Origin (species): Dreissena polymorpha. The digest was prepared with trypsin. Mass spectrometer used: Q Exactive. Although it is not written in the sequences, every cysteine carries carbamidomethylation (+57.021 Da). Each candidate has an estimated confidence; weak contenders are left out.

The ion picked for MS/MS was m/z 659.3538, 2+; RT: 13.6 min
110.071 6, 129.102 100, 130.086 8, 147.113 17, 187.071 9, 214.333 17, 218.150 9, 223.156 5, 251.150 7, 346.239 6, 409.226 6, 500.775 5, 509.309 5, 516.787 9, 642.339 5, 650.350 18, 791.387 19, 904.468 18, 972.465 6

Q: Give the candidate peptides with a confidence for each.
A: EGVKIDQSDKAK - 0.99

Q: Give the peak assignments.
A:
129.102  y1-H2O
130.086  y1-NH3
147.113  y1
187.071  b2
218.150  y2
346.239  y3
509.309  b5-H2O
516.787  y9^2+
642.339  b6
650.350  parent-H2O^2+
791.387  y7
904.468  y8
972.465  b9

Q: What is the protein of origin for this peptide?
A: Histidine kinase/HSP90-like ATPase domain-containing protein (DPMN_005153, A0A9D4MS56), residues 594 to 605.

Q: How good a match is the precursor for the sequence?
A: The deviation from the calculated m/z of 659.3541 is -0.4 ppm.